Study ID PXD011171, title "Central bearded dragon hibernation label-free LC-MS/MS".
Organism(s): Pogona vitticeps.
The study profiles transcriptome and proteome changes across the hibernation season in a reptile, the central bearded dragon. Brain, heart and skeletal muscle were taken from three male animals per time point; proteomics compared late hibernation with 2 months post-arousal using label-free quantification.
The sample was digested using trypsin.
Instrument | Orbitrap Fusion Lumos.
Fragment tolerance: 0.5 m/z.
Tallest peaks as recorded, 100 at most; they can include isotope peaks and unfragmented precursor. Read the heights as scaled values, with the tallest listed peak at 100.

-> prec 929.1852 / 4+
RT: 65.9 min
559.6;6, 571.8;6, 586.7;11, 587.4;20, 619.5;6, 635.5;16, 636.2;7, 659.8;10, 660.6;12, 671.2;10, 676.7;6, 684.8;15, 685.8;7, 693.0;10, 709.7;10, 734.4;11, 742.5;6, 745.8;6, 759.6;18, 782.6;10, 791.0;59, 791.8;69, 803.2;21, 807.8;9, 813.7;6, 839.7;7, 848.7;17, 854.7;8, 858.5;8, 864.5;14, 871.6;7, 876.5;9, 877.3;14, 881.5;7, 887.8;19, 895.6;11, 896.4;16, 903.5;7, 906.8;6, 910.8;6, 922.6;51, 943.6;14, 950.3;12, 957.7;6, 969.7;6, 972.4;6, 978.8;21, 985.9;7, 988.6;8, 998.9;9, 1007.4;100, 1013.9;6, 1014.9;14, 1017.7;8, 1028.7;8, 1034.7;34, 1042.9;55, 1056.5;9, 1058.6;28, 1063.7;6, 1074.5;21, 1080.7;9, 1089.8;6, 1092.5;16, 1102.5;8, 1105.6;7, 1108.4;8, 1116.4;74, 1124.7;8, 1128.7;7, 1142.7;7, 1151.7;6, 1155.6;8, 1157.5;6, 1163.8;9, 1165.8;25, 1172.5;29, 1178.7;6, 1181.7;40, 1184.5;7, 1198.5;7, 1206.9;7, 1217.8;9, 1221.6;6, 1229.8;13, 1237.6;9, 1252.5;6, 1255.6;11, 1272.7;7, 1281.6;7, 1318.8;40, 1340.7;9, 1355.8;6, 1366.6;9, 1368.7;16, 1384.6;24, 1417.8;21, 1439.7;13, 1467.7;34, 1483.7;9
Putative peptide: TVGM(ox)VAGDEESYEVFAGLFDPVIEERHNGYNPR
Reliability: secure, 98%
Modifications: oxidation on M4
Formula: C163H241N43O55S
Theoretical neutral mass: 3712.7104 Da
Precursor error: +0.4 ppm
Bond coverage: 8 of 32
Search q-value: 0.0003
From protein: Creatine kinase U-type, mitochondrial (CKMT1A, A0ABM5EZ09)
Location: 105-137
Taxon: Pogona vitticeps
Observed mass: 3712.712 Da
Residues the ladder does not order: T1-E9, E10-S11, E13-F15, L18-D20, P21-E24, E25-R33
Labelled peaks:
1142.7 → y9+
791.0 → y13++
978.8 → y16++
1007.4 → y17++
1042.9 → y18++
876.5 → b9+
1092.5 → b11+
1255.6 → b12+
1074.5 → b11-H2O+
1237.6 → b12-H2O+
1058.6 → b20-H2O++
693.0 → y11++ or b13++
1116.4 → y19++ or b21++
1165.8 → y20++ or b22++
1366.6 → b13-H2O+ or y11-H2O+
1384.6 → b13+ or y11+
1483.7 → b14+ or y12+